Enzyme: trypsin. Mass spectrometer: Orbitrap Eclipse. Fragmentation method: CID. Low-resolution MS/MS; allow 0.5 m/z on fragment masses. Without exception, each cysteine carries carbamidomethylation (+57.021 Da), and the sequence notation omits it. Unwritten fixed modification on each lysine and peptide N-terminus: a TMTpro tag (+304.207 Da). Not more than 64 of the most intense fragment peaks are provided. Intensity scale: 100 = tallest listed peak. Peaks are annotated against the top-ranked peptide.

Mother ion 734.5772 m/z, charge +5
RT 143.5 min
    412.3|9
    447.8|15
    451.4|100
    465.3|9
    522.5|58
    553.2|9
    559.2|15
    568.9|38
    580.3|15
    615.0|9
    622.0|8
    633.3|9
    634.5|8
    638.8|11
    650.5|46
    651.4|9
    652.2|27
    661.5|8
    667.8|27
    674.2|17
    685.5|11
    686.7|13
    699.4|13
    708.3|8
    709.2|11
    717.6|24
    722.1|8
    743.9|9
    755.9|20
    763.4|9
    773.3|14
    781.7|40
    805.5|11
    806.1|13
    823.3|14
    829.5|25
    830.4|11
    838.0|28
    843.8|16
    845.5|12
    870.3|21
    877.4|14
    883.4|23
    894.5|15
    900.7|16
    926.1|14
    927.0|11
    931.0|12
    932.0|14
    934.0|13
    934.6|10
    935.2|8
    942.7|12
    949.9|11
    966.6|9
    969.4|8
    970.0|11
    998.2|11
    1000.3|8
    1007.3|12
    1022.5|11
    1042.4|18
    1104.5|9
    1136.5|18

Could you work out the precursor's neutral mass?
3667.850 Da; that is (m/z − 1.00728) times 5.

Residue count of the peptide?
The peptide is 28 residues long.

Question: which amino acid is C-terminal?
Residue: lysine (K).

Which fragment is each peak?
m/z 451.4: y1
m/z 465.3: b1
m/z 522.5: y2
m/z 568.9: b7++
m/z 580.3: b2
m/z 650.5: y3
m/z 651.4: y3 isotope
m/z 781.7: b12++
m/z 877.4: b5-NH3
m/z 894.5: b5
m/z 998.2: y15++
m/z 1022.5: b6
m/z 1136.5: b7

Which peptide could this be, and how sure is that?
CDQDAQNPLSAGLQGACLMETVELLQAK [almost certain, 99%]